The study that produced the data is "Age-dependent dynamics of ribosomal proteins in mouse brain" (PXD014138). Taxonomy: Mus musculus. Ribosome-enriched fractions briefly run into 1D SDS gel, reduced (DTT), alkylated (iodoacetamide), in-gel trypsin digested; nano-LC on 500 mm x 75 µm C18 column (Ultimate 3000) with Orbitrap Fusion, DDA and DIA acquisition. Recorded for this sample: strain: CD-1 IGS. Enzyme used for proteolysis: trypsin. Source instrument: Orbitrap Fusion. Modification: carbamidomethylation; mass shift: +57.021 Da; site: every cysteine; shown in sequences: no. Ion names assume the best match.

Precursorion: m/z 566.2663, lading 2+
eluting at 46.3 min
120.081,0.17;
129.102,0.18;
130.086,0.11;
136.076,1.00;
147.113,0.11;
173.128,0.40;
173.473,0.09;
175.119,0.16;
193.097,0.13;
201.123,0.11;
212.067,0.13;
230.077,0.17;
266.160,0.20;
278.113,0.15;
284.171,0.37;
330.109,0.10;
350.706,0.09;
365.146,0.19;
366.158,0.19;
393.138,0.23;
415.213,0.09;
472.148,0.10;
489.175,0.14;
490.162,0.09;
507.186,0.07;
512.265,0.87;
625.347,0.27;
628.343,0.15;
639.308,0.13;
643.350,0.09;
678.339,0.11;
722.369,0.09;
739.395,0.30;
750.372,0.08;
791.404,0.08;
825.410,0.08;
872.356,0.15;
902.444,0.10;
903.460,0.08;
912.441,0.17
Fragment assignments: imm(Y) at 136.076 | y4 at 512.265 | y2 at 284.171 | y6 at 739.395 | y5 at 625.347 | b3 at 393.138 | y2-H2O at 266.160 | a3 at 365.146 | internal-PMH at 366.158 | y1-H2O at 129.102 | b2 at 230.077 | internal-NY at 278.113 | b4-H2O at 489.175 | b2-H2O at 212.067 | y1 at 147.113 | y1-NH3 at 130.086 | y7 at 902.444 | b4-NH3 at 490.162 | y3 at 415.213 | y6-NH3 at 722.369 | b4 at 507.186
Matches: {"(+27.99)-SNYNLPMHK": 0.90}
Modifications: formylation on the N-terminus
Molecular formula: C49H74N14O15S
Monoisotopic mass: 1130.5179 Da
Mass error: +0.1 ppm
Matched intensity: 67%
Bond coverage: 7 of 8
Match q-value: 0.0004
Protein match: Large ribosomal subunit protein uL4 (Rpl4, Q9D8E6)
Protein positions: 275-283
Taxon: Mus musculus
Precursor neutral mass: 1130.518 Da
Order not shown by the fragments: S1-N2